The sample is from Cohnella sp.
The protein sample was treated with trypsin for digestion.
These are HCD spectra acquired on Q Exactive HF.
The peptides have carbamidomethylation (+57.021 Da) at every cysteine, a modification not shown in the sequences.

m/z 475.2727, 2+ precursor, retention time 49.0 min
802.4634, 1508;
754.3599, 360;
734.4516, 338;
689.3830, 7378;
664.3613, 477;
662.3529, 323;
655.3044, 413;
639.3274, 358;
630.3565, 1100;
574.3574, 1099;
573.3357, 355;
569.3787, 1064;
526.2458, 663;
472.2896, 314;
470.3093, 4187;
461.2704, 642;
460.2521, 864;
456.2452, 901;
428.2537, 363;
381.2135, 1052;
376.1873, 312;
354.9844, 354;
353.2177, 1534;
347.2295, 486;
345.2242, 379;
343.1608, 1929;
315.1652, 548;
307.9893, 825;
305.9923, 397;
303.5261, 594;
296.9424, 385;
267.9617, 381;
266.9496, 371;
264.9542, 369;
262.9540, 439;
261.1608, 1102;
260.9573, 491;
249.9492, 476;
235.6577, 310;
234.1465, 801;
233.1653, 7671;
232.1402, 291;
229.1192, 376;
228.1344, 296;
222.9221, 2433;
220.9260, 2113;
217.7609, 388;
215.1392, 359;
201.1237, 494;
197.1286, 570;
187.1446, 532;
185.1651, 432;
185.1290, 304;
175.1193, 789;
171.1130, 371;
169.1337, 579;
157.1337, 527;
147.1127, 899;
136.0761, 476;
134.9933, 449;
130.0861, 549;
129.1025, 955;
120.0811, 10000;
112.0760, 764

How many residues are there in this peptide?
It has 8 residues.

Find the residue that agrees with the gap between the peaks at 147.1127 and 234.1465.
The observed gap, 87.0338, agrees with the residue mass of serine (S), 87.0320.

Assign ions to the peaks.
147.1127 (y1 +K) | 234.1465 (y2 +S) | 347.2295 (y3 +L) | 461.2704 (y4 +N) | 574.3574 (y5 +I) | 689.3830 (y6 +D) | 802.4634 (y7 +I) | 261.1608 (b2 +FI) | 376.1873 (b3 +D) | 129.1025 (y1-H2O) | 130.0861 (y1-NH3) | 233.1653 (a2) | 201.1237 (internal LS) | 228.1344 (internal IN) | 229.1192 (internal ID) | 315.1652 (internal NLS) | 343.1608 (internal DIN) | 428.2537 (internal INLS) | 456.2452 (internal IDIN) | 120.0811 (imm. F)

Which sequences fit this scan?
FIDINLSK, probability 99%

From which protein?
CTP synthase (pyrG, A0A3D9HTT2, Cohnella phaseoli), residues 78 to 85 (other genes whose proteins hold it: 1).

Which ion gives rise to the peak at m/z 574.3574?
Identity of m/z 574.3574: y5 - the last 5 residues (INLSK), charge 1+.